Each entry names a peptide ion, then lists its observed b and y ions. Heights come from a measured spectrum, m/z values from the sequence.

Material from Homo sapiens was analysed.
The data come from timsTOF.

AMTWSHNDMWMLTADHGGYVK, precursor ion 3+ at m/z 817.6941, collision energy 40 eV
	246.181, 391 (y2)
	409.245, 338 (y3)
	423.709, 770 (y8^2)
	472.190, 385 (b8^2)
	474.233, 716 (y9^2)
	523.287, 628 (y5)
	530.775, 601 (y10^2)
	577.244, 466 (b5)
	630.750, 554 (b10^2)
	660.346, 999 (y6)
	689.335, 560 (y12^2)
	696.270, 331 (b11^2)
	714.303, 425 (b6)
	752.812, 520 (b12^2)
	775.373, 533 (y7)
	803.336, 479 (b13^2)
	812.368, 493 (y14^2)
	828.346, 351 (b7)
	846.410, 898 (y8)
	937.919, 621 (y16^2)
	943.373, 257 (b8)
	947.458, 547 (y9)
	964.897, 446 (b16^2)
	981.435, 614 (y17^2)
	1021.919, 560 (b18^2)
	1060.542, 236 (y10)
	1074.413, 270 (b9)
	1103.451, 580 (b19^2)
	1124.999, 358 (y19^2)
	1152.985, 344 (b20^2)
	1191.583, 520 (y11)
	1260.492, 250 (b10)
	1504.617, 270 (b12)

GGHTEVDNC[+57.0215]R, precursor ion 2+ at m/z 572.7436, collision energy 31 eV
	335.150, 999 (y2)
	353.157, 245 (b4)
	449.193, 490 (y3)
	482.199, 58 (b5)
	564.219, 470 (y4)
	663.288, 483 (y5)
	792.331, 464 (y6)
	810.338, 148 (b8)
	893.378, 367 (y7)
	970.368, 284 (b9)

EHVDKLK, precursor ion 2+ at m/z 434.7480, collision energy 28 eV
	267.109, 273 (b2)
	366.177, 372 (b3)
	388.292, 418 (y3)
	481.204, 685 (b4)
	503.319, 337 (y4)
	602.387, 999 (y5)
	609.299, 412 (b5)
	722.383, 476 (b6)
	739.446, 128 (y6)

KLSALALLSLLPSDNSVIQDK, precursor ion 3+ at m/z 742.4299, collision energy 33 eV
	503.282, 503 (y4)
	505.834, 591 (b10^2)
	551.772, 719 (y10^2)
	584.377, 224 (b6)
	608.314, 831 (y11^2)
	689.383, 336 (y6)
	697.461, 360 (b7)
	803.426, 791 (y7)
	810.545, 352 (b8)
	897.577, 999 (b9)
	918.453, 216 (y8)
	1010.661, 847 (b10)
	1102.537, 607 (y10)
	1123.745, 384 (b11)

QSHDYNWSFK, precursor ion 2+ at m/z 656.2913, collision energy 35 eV
	381.213, 877 (y3)
	468.184, 877 (b4)
	567.293, 268 (y4)
	681.336, 889 (y5)
	745.290, 658 (b6)
	931.369, 536 (b7)
	959.426, 999 (y7)
	1018.401, 122 (b8)

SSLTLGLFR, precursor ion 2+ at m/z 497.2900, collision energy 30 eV
	435.271, 583 (y3)
	492.293, 999 (y4)
	605.377, 966 (y5)
	706.425, 325 (y6)
	819.509, 383 (y7)

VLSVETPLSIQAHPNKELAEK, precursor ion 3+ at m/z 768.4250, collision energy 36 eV
	213.160, 562 (b2)
	300.192, 402 (b3)
	399.260, 522 (b4)
	460.277, 408 (y4)
	528.303, 959 (b5)
	533.288, 431 (y9^2)
	689.378, 356 (y12^2)
	717.414, 368 (y6)
	831.457, 379 (y7)
	837.962, 735 (y15^2)
	839.487, 850 (b8)
	888.486, 999 (y16^2)
	928.510, 350 (y8)
	953.007, 551 (y17^2)
	1002.542, 930 (y18^2)
	1046.058, 620 (y19^2)
	1065.569, 488 (y9)
	1102.600, 545 (y20^2)

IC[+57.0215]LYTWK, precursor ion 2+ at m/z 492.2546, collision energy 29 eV
	274.122, 376 (b2)
	333.192, 864 (y2)
	387.206, 553 (b3)
	434.240, 503 (y3)
	550.269, 999 (b4)
	597.303, 574 (y4)
	710.387, 758 (y5)
	870.418, 900 (y6)

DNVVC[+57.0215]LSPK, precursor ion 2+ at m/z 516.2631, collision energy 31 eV
	244.166, 707 (y2)
	331.198, 575 (y3)
	428.214, 113 (b4)
	444.282, 584 (y4)
	604.312, 999 (y5)
	701.329, 565 (b6)
	703.381, 613 (y6)
	802.449, 198 (y7)